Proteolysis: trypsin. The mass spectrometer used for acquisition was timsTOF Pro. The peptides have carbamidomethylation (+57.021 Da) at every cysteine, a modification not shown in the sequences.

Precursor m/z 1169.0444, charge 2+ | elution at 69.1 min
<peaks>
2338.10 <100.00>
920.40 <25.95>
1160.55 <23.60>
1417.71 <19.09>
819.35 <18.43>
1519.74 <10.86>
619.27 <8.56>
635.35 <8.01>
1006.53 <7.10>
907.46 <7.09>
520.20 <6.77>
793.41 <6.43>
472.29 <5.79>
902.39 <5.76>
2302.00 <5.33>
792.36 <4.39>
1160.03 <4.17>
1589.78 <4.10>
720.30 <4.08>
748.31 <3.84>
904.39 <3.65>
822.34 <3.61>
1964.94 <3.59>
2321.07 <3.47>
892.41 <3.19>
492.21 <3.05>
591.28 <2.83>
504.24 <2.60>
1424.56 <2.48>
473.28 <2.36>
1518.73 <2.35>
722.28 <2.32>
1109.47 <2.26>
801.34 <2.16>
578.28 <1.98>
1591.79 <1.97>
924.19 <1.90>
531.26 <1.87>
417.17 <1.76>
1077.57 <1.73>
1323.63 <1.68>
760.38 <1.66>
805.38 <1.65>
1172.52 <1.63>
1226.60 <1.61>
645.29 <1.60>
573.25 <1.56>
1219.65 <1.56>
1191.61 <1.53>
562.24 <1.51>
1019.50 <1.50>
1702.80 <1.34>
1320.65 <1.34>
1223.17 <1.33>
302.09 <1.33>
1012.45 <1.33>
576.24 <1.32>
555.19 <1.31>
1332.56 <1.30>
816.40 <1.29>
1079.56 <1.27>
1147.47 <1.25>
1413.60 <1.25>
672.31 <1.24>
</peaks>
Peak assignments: 472.29 [y4] | 635.35 [y5 +Y] | 793.41 [y7 +GT] | 907.46 [y8 +N] | 1006.53 [y9 +V] | 1077.57 [y10 +A] | 1191.61 [y11 +N] | 1320.65 [y12 +E] | 1417.71 [y13 +P] | 1518.73 [y14 +T] | 1589.78 [y15 +A] | 1964.94 [y18 +FVE] | 302.09 [b3 +DGE] | 520.20 [b5 +AF] | 619.27 [b6 +V] | 748.31 [b7 +E] | 819.35 [b8 +A] | 920.40 [b9 +T] | 801.34 [b8-H2O] | 902.39 [b9-H2O] | 1413.60 [b14-NH3] | 492.21 [a5] | 591.28 [a6] | 1160.03 [precursor-H2O^2+] | 1160.55 [precursor-NH3^2+]
Candidate peptides:
1) DGEAFVEATPENAVNGTYPLSR [confident, 99%]
Calculated monoisotopic mass: 2336.0921 Da
Explained intensity: 48%
Neutral mass: 2336.074 Da